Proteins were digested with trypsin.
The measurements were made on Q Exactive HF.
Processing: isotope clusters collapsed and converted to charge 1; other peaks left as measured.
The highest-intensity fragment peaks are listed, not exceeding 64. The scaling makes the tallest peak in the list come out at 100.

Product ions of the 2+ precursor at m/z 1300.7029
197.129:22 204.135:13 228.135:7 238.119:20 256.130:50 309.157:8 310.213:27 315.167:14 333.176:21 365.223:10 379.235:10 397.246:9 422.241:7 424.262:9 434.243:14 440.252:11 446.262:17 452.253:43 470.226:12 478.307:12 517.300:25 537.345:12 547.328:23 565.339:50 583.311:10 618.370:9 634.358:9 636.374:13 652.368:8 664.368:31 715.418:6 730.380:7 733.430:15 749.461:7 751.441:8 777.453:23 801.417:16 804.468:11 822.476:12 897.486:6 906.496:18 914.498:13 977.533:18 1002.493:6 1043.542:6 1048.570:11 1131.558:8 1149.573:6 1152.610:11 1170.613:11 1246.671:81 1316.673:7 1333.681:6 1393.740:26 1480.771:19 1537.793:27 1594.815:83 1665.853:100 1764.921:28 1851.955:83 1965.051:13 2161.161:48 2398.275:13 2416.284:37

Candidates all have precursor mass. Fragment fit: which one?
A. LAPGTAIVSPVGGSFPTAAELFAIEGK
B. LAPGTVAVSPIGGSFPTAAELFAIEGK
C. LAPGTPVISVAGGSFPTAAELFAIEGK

Which one? C, LAPGTPVISVAGGSFPTAAELFAIEGK. b and y ions matched: 17 for A, 17 for B and 23 for C.

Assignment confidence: 99%
Peak identities: 204.135 (y2), 333.176 (y3), 446.262 (y4), 517.300 (y5), 664.368 (y6), 777.453 (y7), 906.496 (y8), 977.533 (y9), 1048.570 (y10), 1246.671 (y12), 1393.740 (y13), 1480.771 (y14), 1537.793 (y15), 1594.815 (y16), 1665.853 (y17), 1764.921 (y18), 1851.955 (y19), 1965.051 (y20), 2161.161 (y22), 2416.284 (y25), 440.252 (b5), 636.374 (b7), 749.461 (b8), 315.167 (y3-H2O), 2398.275 (y25-H2O), 422.241 (b5-H2O), 197.129 (int. PV), 228.135 (int. VAG), 238.119 (int. PGT-H2O), 256.130 (int. PGT), 310.213 (int. PVI), 397.246 (int. PVIS), 452.253 (int. PGTPV), 470.226 (int. PTAAE), 565.339 (int. PGTPVI), 583.311 (int. PTAAEL)